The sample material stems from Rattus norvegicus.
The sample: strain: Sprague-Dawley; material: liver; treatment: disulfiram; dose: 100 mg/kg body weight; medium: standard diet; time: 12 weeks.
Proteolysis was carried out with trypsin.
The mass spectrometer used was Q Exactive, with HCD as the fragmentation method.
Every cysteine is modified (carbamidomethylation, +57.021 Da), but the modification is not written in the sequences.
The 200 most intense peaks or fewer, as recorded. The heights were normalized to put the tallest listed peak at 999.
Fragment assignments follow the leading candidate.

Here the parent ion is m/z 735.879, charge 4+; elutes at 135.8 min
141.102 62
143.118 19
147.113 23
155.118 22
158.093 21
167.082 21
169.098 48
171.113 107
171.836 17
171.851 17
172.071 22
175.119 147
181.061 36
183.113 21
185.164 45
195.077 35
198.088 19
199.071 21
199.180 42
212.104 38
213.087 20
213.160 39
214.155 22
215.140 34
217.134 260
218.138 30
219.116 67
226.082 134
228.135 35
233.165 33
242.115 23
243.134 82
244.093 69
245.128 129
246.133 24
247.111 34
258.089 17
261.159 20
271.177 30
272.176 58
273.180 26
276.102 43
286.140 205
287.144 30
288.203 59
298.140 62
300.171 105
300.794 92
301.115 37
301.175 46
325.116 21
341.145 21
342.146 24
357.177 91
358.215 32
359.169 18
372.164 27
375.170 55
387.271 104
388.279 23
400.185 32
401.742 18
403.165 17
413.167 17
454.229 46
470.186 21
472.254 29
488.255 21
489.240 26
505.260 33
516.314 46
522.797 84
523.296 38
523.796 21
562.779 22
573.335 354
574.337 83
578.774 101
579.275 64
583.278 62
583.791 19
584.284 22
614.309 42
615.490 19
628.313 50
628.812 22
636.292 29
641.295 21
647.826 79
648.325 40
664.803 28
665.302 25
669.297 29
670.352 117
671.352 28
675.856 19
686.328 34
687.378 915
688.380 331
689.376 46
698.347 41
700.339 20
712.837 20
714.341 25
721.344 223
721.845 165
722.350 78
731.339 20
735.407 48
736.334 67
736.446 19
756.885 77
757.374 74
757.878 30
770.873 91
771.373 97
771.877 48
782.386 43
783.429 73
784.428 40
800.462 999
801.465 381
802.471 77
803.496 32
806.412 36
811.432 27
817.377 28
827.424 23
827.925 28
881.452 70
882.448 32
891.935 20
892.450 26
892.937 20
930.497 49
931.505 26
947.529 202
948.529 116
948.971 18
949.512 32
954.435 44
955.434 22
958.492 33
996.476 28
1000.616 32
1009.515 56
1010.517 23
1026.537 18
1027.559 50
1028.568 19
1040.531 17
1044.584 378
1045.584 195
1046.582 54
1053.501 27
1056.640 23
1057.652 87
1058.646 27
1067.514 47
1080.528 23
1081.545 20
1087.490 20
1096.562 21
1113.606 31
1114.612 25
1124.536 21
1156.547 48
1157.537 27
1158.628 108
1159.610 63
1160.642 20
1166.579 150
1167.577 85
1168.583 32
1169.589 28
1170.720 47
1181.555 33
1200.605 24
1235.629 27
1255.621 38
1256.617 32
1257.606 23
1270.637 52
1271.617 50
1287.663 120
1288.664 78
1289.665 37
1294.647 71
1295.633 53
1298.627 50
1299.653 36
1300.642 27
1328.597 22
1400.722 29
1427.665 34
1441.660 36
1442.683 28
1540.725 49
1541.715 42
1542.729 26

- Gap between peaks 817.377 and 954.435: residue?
  The step is 137.058; histidine (H) has residue mass 137.059 and matches it.

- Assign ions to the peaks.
  141.102 [int(PA-CO)], 143.118 [a2], 158.093 [y1-NH3], 169.098 [int(PA)], 171.113 [b2], 172.071 [int(NG)], 175.119 [y1], 185.164 [int(LV-CO)], 212.104 [int(NP)], 213.087 [int(DP)], 213.160 [int(LV)], 215.140 [int(IE-CO)], 217.134 [int(PF-CO)], 218.138 [int(PF-CO)+i], 219.116 [int(M[Oxidation]V-CO)], 226.082 [int(EN-H2O)], 228.135 [int(VQ)], 233.165 [int(FL-CO)], 243.134 [int(IE)], 244.093 [int(EN)], 245.128 [int(PF)], 246.133 [int(PF)+i], 247.111 [int(M[Oxidation]V)], 261.159 [int(FL)], 271.177 [y2-NH3], 276.102 [int(QM[Oxidation])], 286.140 [b3], 287.144 [b3+i], 288.203 [y2], 298.140 [int(PAE)], 301.115 [int(NGE)], 341.145 [int(ENP)], 357.177 [int(IEN)], 358.215 [int(PFL)], 359.169 [int(NPF)], 372.164 [int(YAH)], 375.170 [int(VQM[Oxidation])], 387.271 [y3], 400.185 [int(NGEV)], 413.167 [int(DPAE)], 454.229 [b5], 472.254 [int(NPFL)], 488.255 [int(LVQM[Oxidation])], 489.240 [int(M[Oxidation]VIE)], 516.314 [y4], 522.797 [y9²⁺], 523.296 [y9²⁺+i], 523.796 [y9²⁺+2i], 573.335 [y5], 574.337 [y5+i], 583.278 [b6], 583.791 [b11²⁺], 584.284 [b6+i], 647.826 [b12²⁺], 648.325 [b12²⁺+i], 669.297 [int(PAEYAH)], 670.352 [y6-NH3], 671.352 [y6-NH3+i], 687.378 [y6], 688.380 [y6+i], 712.837 [b13-NH3²⁺], 721.344 [b13²⁺], 721.845 [b13²⁺+i], 722.350 [b13²⁺+2i], 770.873 [b14²⁺], 771.373 [b14²⁺+i], 771.877 [b14²⁺+2i], 783.429 [y7-NH3], 784.428 [y7-NH3+i], 800.462 [y7], 801.465 [y7+i], 802.471 [y7+2i], 817.377 [b8], 827.424 [b15²⁺], 827.925 [b15²⁺+i], 891.935 [b16²⁺], 930.497 [y8-NH3], 931.505 [y8-NH3+i], 947.529 [y8], 948.529 [y8+i], 948.971 [b17²⁺], 954.435 [b9], 955.434 [b9+i], 1027.559 [y9-NH3], 1028.568 [y9-NH3+i], 1044.584 [y9], 1045.584 [y9+i], 1046.582 [y9+2i], 1067.514 [b10], 1158.628 [y10], 1166.579 [b11], 1167.577 [b11+i], 1168.583 [b11+2i], 1169.589 [b11+3i], 1235.629 [y21-NH3²⁺], 1270.637 [y11-NH3], 1287.663 [y11], 1288.664 [y11+i], 1289.665 [y11+2i], 1294.647 [b12]

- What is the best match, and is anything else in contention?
  1) LGDPAEYAHLVQM[Oxidation]VIENPFLNGEVIR (99%)

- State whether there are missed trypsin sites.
  Zero missed sites.

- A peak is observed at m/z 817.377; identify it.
  The ion at m/z 817.377 is b8, corresponding to the first 8 residues (LGDPAEYA), charge 1+.